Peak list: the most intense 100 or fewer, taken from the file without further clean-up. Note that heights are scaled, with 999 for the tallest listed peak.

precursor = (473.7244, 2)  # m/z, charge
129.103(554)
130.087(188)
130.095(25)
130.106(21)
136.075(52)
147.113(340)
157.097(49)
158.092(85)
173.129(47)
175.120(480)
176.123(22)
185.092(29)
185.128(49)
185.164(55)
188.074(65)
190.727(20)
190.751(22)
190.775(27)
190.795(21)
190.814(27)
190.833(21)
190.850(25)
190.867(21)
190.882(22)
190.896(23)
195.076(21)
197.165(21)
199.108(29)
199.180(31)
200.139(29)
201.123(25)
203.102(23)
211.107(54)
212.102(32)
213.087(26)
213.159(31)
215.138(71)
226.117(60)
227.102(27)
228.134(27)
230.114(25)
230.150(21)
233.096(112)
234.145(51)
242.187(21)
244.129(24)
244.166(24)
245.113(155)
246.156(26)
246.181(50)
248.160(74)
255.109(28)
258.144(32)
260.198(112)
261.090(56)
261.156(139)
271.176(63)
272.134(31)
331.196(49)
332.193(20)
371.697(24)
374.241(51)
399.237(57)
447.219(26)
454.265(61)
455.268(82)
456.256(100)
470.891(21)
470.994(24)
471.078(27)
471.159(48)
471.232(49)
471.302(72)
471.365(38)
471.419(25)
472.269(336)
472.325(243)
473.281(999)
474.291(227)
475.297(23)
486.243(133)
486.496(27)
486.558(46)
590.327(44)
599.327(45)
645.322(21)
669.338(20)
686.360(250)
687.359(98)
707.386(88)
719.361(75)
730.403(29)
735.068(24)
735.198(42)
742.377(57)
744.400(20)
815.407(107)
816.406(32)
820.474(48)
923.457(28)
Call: MESLSSHR
Posterior probability: 0.99
Modified residues: none
Formula: C37H63N13O14S
Backbone bonds with an ion: 5 of 7
Taxon: Homo sapiens
Explained peaks:
| m/z | ion |
|---|---|
| 175.120 | y1 |
| 686.360 | y6 |
| 486.243 | y4 |
| 233.096 | a2 |
| 815.407 | y7 |
| 687.359 | y6 M+1 |
| 158.092 | y1-NH3 |
| 261.090 | b2 |
| 599.327 | y5 |
| 816.406 | y7 M+1 |
| 176.123 | y1 M+1 |
| 669.338 | y6-NH3 |

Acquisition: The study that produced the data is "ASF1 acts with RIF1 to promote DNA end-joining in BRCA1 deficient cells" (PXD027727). organism=Homo sapiens. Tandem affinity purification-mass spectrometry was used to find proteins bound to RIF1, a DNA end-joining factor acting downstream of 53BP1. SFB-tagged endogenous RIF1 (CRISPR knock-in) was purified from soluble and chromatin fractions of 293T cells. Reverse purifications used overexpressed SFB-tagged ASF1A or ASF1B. The protease used was trypsin. Fragmentation was carried out by HCD, with Q Exactive HF as the instrument.